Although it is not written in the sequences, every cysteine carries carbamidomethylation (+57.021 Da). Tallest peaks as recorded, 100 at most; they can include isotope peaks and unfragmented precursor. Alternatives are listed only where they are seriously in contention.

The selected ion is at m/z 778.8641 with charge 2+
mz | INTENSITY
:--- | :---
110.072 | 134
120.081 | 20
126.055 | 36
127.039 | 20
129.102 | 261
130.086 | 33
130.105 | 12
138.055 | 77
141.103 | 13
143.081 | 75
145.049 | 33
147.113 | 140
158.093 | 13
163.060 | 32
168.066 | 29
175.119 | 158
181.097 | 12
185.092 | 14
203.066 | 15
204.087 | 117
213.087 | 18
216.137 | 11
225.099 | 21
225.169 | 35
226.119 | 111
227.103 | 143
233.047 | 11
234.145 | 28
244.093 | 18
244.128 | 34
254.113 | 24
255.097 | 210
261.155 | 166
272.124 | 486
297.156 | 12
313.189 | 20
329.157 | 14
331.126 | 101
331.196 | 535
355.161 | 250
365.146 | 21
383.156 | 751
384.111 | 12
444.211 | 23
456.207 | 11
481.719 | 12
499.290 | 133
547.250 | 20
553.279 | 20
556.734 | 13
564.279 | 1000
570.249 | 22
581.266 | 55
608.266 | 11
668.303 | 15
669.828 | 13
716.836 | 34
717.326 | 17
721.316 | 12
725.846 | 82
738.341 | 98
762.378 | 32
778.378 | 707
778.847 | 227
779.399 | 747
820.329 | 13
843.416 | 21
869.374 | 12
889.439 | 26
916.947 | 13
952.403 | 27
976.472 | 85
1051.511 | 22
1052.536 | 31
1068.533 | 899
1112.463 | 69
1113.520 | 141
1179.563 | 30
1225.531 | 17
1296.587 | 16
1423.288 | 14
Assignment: SDQLHSSNENLANK
Certainty: probable
Elemental formula: C62H101N21O26
Cleavages seen: 10 of 13
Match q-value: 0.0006
Neutral mass: 1555.714 Da
Residues whose order the peaks leave open: S1-D2, S7-N8, E9-N10
Fragment ions: 147.113 -> y1 | 261.155 -> y2 | 889.439 -> y8 | 976.472 -> y9 | 1113.520 -> y10 | 203.066 -> b2 | 331.126 -> b3 | 444.211 -> b4 | 581.266 -> b5 | 668.303 -> b6 | 869.374 -> b8 | 1112.463 -> b10 | 556.734 -> b10++ | 1225.531 -> b11 | 1296.587 -> b12 | 129.102 -> y1-H2O | 130.086 -> y1-NH3 | 244.128 -> y2-NH3 | 110.072 -> imm(H) | 130.105 -> y1-H2O isotope

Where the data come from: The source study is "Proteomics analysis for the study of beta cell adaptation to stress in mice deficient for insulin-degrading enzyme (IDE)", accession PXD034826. Sample origin: Mus musculus. The sample: strain: NOD; material: pancreatic islets. The protein sample was treated with trypsin for digestion. MS/MS acquired on timsTOF. Fragment m/z values are singly charged equivalents where a charge could be assigned, and as recorded otherwise.